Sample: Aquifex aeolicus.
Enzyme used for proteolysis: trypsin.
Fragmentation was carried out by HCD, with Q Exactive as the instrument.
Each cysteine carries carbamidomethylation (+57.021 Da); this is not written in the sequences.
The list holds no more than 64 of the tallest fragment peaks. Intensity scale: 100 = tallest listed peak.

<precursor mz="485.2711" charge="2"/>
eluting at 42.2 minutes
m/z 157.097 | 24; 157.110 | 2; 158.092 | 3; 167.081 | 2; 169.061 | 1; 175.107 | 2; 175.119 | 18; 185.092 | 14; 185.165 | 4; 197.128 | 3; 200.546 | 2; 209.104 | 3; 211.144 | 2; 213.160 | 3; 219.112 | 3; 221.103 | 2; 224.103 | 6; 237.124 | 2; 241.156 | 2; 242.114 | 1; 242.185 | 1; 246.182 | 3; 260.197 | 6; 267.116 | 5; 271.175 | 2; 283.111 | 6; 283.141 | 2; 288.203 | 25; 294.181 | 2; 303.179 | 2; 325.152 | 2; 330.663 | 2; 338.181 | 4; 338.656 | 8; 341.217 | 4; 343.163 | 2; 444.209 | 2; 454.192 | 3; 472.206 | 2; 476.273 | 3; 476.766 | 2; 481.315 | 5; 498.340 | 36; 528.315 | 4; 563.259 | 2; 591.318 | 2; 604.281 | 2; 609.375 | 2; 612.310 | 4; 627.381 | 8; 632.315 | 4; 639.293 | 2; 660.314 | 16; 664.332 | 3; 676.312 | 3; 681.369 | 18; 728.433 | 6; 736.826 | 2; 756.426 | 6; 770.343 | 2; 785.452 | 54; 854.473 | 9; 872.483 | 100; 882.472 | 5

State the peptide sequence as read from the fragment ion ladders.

Precursor m/z 485.2711, charge 2+, neutral mass 968.528 Da.

y series | from C-terminus | start H2O + H+ (19.018):
y1 175.119: +156.101 = R
y2 288.203: +113.084 = L/I
y4 498.340: +210.137 = a mass that would fit L/I + P
y5 627.381: +129.041 = E
y6 728.433: +101.052 = T
y7 785.452: +57.019 = G
y8 872.483: +87.031 = S
Last y ion to MH+: 97.05 = P

Start at 1.007 (a proton) and follow the b series from the N-terminus:
b2 185.092: +184.085 = a mass that would fit P + S
b3 242.114: +57.022 = G
b4 343.163: +101.049 = T
b5 472.206: +129.043 = E

What the steps support is PSGTE[210.137 Da]LR; they leave the rest open. L stands for leucine or isoleucine, which have the same mass.

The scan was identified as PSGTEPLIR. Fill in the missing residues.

- PL: calculated 210.137, observed 210.137
Peptide mass: 968.529 Da (calculated).

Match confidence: 99%
Matched peaks: 157.097 -> a2+; 157.110 -> y1-H2O+; 158.092 -> y1-NH3+; 167.081 -> b2-H2O+; 175.119 -> y1+; 185.092 -> b2+; 211.144 -> internal-PL; 224.103 -> b3-H2O+; 242.114 -> b3+; 271.175 -> y2-NH3+; 288.203 -> y2+; 325.152 -> b4-H2O+; 343.163 -> b4+; 444.209 -> a5+; 454.192 -> b5-H2O+; 472.206 -> b5+; 476.273 -> precursor-H2O++; 481.315 -> y4-NH3+; 498.340 -> y4+; 609.375 -> y5-H2O+; 627.381 -> y5+; 664.332 -> b7-H2O+; 728.433 -> y6+; 785.452 -> y7+; 854.473 -> y8-H2O+; 872.483 -> y8+